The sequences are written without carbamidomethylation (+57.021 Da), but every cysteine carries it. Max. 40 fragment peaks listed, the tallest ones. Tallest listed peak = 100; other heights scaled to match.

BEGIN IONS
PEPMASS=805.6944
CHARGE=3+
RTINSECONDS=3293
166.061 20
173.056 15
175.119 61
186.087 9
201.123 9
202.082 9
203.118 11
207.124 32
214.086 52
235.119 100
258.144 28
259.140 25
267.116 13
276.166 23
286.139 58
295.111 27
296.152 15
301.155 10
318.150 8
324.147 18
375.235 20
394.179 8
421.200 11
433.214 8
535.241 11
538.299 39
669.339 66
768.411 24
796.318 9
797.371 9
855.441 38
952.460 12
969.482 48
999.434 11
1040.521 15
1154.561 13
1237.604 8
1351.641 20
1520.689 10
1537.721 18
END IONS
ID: DGIFM(+15.99)PHWNM(+15.99)NANSVMYVTR
Est. probability: 0.95
Modified residues: oxidation on M5 and oxidation on M10
Molecular formula: C105H155N29O31S3
Calculated monoisotopic mass: 2414.0606 Da
Share of listed intensity explained: 86%
Cleavages seen: 12 of 19
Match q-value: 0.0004
Marked peaks: b2+ (173.06), y1+ (175.12), int. NA (186.09), int. VT (201.12), int. NS (202.08), int. PH-CO (207.12), int. PH (235.12), a3+ (258.14), y2-NH3+ (259.14), int. FM(+15.99)-CO (267.12), y2+ (276.17), b3+ (286.14), int. FM(+15.99) (295.11), int. HW-CO (296.15), int. SVM (318.15), int. HW (324.15), y3+ (375.24), int. VMY (394.18), int. PHW (421.20), int. PHWN (535.24), y4+ (538.30), y5+ (669.34), y6+ (768.41), int. PHWNM(+15.99)N (796.32), y7+ (855.44), y8-NH3+ (952.46), y8+ (969.48), y9+ (1040.52), y10+ (1154.56), y11-CH4SO+ (1237.60), y12-CH4SO+ (1351.64), y13-CH4SO+ (1537.72)

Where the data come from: The proteins had been digested by trypsin. Dissociation method: HCD.